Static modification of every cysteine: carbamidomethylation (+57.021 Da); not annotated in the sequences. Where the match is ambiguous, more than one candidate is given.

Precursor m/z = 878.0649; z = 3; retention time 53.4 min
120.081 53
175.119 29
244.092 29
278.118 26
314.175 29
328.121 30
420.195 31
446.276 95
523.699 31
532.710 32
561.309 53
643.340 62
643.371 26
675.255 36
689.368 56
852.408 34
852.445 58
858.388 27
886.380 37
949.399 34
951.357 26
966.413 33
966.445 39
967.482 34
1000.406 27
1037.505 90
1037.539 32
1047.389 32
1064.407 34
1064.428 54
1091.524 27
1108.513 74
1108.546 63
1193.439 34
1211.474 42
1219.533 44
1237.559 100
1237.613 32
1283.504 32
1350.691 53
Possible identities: {"QMREM[+15.9949]EENFALEAANYQDTIGR": "50%", "QM[+15.9949]REMEENFALEAANYQDTIGR": "45%"}
From protein: Vimentin (Vim, P20152) | Organism: Mus musculus | Observed mass: 2631.173 Da
Fragment ions, assuming the first: 120.081 immonium F, 175.119 y1, 244.092 int. EN, 446.276 y4, 523.699 b8-H2O^2+, 532.710 b8^2+, 561.309 y5, 675.255 b5-NH3, 689.368 y6, 852.408 y7, 1037.505 y9, 1047.389 b8-NH3, 1064.407 b8, 1091.524 y10-NH3, 1108.546 y10, 1211.474 b9, 1237.559 y11, 1350.691 y12

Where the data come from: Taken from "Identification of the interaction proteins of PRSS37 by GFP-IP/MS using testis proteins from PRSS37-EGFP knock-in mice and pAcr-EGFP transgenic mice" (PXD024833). Taxon: Mus musculus. Sample conditions: material: testis; genotype: pAcr-EGFP transgenic; extract: anti-GFP immunoprecipitation. The digest was prepared with trypsin. Mass spectrometer used: TripleTOF 5600.